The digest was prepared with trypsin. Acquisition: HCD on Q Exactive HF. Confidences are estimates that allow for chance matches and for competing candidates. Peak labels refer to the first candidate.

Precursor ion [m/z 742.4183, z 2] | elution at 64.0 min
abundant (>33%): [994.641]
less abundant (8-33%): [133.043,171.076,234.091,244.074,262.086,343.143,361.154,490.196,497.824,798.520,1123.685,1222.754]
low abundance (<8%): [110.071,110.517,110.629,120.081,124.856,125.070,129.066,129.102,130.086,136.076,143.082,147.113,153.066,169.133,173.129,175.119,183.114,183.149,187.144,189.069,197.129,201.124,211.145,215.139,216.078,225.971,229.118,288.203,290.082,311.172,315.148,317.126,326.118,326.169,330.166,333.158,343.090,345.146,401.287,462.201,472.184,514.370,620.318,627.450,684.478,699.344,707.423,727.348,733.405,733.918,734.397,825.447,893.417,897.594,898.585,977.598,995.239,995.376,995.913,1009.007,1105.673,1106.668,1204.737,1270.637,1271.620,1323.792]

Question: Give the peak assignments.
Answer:
| m/z | ion |
|---|---|
| 175.119 | y1 |
| 288.203 | y2 |
| 401.287 | y3 |
| 514.370 | y4 |
| 627.450 | y5 |
| 684.478 | y6 |
| 798.520 | y7 |
| 897.594 | y8 |
| 994.641 | y9 |
| 497.824 | y9++ |
| 1123.685 | y10 |
| 1222.754 | y11 |
| 1323.792 | y12 |
| 262.086 | b2 |
| 361.154 | b3 |
| 490.196 | b4 |
| 1105.673 | y10-H2O |
| 1106.668 | y10-NH3 |
| 1204.737 | y11-H2O |
| 244.074 | b2-H2O |
| 343.143 | b3-H2O |
| 472.184 | b4-H2O |
| 133.043 | a1 |
| 234.091 | a2 |
| 333.158 | a3 |
| 462.201 | a4 |
| 169.133 | PV-CO internal |
| 173.129 | TV-CO internal |
| 183.114 | TV-H2O internal |
| 197.129 | PV internal |
| 201.124 | TV internal |
| 229.118 | VE internal |
| 311.172 | PVN internal |
| 326.169 | VEP internal |
| 330.166 | TVE internal |

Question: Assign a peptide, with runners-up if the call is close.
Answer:
- C[Carbamidomethyl]TVEPVNGLLLLR, probability 99%

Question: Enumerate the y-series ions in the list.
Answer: y1, y2, y3, y4, y5, y6, y7, y8, y9, y10, y11 and y12.

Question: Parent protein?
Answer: Desmoplakin-like (F2P81_000545, A0A6A4TXT8), residues 2075 to 2087 (not unique: other genes encoding it, 2).

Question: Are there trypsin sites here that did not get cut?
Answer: No site was missed.